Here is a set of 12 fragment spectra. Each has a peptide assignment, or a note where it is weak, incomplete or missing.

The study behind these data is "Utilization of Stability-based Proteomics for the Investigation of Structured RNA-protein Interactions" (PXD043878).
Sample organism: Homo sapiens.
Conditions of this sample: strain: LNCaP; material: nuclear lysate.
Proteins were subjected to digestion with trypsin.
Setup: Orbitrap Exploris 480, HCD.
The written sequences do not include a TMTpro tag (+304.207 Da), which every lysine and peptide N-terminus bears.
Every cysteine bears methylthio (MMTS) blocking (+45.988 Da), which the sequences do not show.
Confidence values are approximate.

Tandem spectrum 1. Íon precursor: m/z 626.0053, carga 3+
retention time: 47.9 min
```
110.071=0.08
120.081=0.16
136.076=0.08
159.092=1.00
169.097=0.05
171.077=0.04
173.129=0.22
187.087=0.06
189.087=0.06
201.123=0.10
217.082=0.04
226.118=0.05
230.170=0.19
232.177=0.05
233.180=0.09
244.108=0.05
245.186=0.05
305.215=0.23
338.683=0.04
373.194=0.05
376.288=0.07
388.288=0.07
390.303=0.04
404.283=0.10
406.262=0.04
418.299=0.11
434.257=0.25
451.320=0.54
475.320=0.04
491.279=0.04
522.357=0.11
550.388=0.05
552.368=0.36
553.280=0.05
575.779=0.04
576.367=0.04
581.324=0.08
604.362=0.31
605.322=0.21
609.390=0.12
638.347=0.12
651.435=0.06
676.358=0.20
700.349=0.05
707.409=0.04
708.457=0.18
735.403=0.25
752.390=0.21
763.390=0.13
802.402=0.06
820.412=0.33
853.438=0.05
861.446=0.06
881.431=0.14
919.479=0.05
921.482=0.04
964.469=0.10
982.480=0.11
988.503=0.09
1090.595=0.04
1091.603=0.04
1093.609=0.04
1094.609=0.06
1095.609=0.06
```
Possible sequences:
1. EFGNETWGVTK (99%)
Peaks accounted for:
120.081 immonium F
159.092 immonium W
173.129 int. VT-CO
201.123 int. VT
244.108 int. WG
305.215 cleaved tag
406.262 a1
434.257 b1
451.320 y1
552.368 y2
581.324 b2
638.347 b3
651.435 y3
708.457 y4
752.390 b4
853.438 a5
881.431 b5
964.469 b6-H2O
982.480 b6

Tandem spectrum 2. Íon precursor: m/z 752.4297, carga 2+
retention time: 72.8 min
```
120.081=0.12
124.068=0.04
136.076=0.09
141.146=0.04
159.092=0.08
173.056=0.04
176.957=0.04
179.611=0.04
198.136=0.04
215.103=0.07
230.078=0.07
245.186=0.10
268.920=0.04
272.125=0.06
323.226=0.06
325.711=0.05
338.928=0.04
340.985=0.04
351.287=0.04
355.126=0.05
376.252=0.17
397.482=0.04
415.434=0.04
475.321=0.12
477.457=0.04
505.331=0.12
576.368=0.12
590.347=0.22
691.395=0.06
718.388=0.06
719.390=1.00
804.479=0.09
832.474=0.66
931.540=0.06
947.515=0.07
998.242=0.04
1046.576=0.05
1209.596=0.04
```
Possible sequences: none found

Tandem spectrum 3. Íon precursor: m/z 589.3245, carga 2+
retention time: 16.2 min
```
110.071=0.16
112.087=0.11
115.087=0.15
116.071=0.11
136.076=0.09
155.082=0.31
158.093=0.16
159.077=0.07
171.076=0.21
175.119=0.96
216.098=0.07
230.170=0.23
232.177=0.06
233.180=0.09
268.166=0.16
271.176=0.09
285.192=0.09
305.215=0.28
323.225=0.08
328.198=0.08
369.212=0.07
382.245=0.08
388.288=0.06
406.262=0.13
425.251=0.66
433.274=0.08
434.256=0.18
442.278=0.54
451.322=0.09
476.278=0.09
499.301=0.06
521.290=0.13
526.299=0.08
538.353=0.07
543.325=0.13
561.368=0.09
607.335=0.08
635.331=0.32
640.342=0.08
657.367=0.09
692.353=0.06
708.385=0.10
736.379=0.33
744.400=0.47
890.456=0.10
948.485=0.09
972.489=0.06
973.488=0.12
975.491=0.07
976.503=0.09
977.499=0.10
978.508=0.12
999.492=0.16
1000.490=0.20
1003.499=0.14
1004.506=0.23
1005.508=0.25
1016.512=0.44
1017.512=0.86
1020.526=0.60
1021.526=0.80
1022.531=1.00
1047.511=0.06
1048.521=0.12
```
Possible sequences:
1. ESNTPGLR (99%)
Peaks accounted for:
112.087 immonium R-NH3
158.093 y1-NH3
175.119 y1
268.166 int. PGL
271.176 y2-NH3
305.215 cleaved tag
328.198 y3-NH3
369.212 int. TPGL
406.262 a1
425.251 y4-NH3
434.256 b1
442.278 y4
521.290 b2
526.299 y5-NH3
543.325 y5
607.335 a3
635.331 b3
640.342 y6-NH3
657.367 y6
708.385 a4
736.379 b4
744.400 y7
890.456 b6

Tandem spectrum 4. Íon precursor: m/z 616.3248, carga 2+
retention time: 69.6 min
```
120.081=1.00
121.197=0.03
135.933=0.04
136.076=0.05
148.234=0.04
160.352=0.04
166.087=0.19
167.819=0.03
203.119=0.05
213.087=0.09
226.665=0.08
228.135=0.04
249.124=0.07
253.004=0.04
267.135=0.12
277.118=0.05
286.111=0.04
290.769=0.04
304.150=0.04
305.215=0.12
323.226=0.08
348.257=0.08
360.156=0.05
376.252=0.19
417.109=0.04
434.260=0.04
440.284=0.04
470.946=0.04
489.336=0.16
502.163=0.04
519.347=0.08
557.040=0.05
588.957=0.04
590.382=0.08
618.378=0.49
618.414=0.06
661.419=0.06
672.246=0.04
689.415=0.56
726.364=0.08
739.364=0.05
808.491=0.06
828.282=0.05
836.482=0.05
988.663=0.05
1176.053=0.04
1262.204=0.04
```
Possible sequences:
1. ALEAFETF (99%)
Peaks accounted for:
120.081 immonium F
166.087 y1
249.124 y2-H2O
267.135 y2
277.118 int. FE
305.215 cleaved tag
348.257 a1
376.252 b1
489.336 b2
590.382 a3
618.378 b3
661.419 a4
689.415 b4
808.491 a5
836.482 b5

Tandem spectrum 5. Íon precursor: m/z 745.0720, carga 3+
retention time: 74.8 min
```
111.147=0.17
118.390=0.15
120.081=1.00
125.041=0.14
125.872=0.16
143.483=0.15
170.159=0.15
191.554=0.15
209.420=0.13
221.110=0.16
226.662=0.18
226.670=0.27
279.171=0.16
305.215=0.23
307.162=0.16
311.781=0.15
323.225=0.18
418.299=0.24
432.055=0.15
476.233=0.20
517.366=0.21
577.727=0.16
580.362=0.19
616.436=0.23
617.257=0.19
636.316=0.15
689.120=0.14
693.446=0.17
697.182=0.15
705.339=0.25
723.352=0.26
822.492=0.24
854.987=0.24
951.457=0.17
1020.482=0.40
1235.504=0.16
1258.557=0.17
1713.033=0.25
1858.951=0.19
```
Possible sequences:
1. SDESLDSFLIELEK (90%)
Peaks accounted for:
120.081 immonium F
305.215 cleaved tag
580.362 y2
636.316 b3
693.446 y3
705.339 b4-H2O
723.352 b4
822.492 y4
951.457 b6
1020.482 b7-H2O

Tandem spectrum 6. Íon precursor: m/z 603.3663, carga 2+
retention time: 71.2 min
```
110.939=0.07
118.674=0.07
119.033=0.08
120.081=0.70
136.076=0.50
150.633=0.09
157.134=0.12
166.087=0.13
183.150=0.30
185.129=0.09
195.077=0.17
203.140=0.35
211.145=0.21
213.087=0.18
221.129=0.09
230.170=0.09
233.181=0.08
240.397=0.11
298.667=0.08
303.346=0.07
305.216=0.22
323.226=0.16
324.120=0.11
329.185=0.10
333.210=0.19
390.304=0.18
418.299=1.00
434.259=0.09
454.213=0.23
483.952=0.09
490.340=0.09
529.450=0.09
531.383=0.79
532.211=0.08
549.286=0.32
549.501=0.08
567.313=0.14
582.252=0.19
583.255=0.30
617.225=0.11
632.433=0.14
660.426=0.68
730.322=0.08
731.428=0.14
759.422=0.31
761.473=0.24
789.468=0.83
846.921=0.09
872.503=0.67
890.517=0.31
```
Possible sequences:
1. IIEETLAL (99%)
Peaks accounted for:
185.129 y2-H2O
203.140 y2
305.216 cleaved tag
390.304 a1
418.299 b1
531.383 b2
632.433 a3
660.426 b3
761.473 a4
789.468 b4
872.503 b5-H2O
890.517 b5

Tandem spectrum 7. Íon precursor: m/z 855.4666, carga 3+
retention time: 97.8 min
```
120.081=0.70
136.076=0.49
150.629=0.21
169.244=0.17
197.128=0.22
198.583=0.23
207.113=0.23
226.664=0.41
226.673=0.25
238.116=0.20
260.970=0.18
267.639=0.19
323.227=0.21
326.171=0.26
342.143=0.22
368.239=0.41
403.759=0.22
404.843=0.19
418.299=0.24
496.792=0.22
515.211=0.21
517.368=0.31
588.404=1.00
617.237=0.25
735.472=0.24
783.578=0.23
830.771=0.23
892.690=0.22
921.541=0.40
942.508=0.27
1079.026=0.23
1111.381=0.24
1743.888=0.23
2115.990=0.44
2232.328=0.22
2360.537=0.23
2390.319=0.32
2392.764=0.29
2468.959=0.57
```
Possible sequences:
1. IVAFADAAVEPIDFPIAPVYAA (60%)
2. something unlisted (40%)
Peaks accounted for:
120.081 immonium F
136.076 immonium Y
326.171 int. VEP
418.299 b1
517.368 b2
588.404 b3
735.472 b4
921.541 b6

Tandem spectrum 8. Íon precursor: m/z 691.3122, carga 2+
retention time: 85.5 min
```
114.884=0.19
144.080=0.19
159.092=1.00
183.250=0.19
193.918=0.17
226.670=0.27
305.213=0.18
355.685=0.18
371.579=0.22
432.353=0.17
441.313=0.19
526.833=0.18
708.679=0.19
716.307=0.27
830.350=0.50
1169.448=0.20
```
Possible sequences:
1. FCDNVWTF (30%)
2. something unlisted (70%)
Peaks accounted for:
159.092 immonium W
305.213 cleaved tag
716.307 b3
830.350 b4

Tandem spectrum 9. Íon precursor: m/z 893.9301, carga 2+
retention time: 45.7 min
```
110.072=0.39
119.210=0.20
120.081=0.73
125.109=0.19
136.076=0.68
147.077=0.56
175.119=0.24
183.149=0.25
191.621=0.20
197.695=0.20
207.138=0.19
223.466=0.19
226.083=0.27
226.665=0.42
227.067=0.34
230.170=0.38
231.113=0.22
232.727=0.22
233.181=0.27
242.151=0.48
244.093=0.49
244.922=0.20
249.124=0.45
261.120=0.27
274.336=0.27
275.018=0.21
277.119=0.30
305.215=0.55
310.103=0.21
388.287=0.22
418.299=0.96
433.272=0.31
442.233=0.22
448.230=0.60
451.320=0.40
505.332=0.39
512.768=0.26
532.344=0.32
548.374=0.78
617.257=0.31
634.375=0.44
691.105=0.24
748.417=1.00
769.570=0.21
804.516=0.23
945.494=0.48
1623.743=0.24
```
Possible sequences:
1. ISENM[+15.9949]NLQFENQ (99%)
Peaks accounted for:
120.081 immonium F
147.077 y1
244.093 y2-NH3
261.120 y2
305.215 cleaved tag
418.299 b1
505.332 b2
634.375 b3
748.417 b4
945.494 b6-CH4SO

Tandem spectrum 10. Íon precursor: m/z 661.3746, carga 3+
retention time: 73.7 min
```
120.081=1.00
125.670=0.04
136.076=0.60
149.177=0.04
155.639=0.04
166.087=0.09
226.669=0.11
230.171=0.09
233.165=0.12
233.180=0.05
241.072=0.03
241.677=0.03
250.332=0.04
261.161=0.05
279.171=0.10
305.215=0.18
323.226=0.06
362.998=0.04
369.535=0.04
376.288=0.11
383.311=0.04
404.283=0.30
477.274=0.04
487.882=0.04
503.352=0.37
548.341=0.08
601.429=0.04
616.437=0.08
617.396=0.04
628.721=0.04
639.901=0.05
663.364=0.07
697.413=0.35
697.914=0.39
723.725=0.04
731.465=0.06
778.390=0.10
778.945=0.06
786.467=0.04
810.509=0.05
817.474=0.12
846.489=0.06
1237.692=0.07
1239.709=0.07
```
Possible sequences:
1. VVLDDKDYFLF (99%)
Peaks accounted for:
120.081 immonium F
136.076 immonium Y
166.087 y1
261.161 y2-H2O
279.171 y2
305.215 cleaved tag
376.288 a1
404.283 b1
503.352 b2
548.341 int. DK
616.437 b3
639.901 b6 2+
663.364 int. DDK
697.413 b7 2+
697.914 b7 2+ M+1
731.465 b4
778.390 int. DDKD
778.945 b8 2+
846.489 b5

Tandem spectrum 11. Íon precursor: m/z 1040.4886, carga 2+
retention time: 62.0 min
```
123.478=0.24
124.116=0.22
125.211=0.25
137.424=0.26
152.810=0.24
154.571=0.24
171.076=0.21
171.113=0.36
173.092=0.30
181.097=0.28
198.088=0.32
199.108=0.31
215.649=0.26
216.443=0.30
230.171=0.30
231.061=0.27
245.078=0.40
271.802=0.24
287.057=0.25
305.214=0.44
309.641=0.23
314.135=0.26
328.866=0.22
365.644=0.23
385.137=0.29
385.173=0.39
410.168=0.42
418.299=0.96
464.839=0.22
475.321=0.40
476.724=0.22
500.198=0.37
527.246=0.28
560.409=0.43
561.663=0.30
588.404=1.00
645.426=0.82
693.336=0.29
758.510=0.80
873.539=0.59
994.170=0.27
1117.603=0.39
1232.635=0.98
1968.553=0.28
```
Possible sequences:
1. LGLGIDEDDPTADDTSAA (90%)
Peaks accounted for:
305.214 cleaved tag
314.135 int. DPT
385.173 int. DPTA
418.299 b1
475.321 b2
500.198 int. PTADD
560.409 a3
588.404 b3
645.426 b4
758.510 b5
873.539 b6
1117.603 b8
1232.635 b9

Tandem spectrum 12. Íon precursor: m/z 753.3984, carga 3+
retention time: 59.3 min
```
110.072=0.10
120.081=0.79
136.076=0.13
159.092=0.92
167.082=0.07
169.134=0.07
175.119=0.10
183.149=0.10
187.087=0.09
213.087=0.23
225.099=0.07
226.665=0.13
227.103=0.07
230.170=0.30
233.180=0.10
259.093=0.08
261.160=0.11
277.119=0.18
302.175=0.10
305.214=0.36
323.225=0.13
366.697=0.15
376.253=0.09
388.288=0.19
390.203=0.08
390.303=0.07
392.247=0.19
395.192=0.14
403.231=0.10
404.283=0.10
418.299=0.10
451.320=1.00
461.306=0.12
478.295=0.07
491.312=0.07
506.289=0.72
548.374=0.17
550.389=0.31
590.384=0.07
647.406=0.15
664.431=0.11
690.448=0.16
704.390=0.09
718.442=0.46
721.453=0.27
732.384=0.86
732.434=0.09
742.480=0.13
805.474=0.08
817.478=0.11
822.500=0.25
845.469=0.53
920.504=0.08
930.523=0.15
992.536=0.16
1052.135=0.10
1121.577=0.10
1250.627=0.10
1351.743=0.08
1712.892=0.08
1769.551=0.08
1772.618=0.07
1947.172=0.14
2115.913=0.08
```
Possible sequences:
1. SNPELFEEWTGNVK (99%)
Peaks accounted for:
120.081 immonium F
159.092 immonium W
227.103 int. PE
259.093 int. EE
261.160 int. LF
277.119 int. FE
305.214 cleaved tag
390.203 int. ELF
392.247 b1
451.320 y1
478.295 a2
506.289 b2
550.389 y2
647.406 y3-NH3
664.431 y3
704.390 a4
721.453 y4
732.384 b4
805.474 y5-NH3
817.478 a5
822.500 y5
845.469 b5
992.536 b6
1121.577 b7
1250.627 b8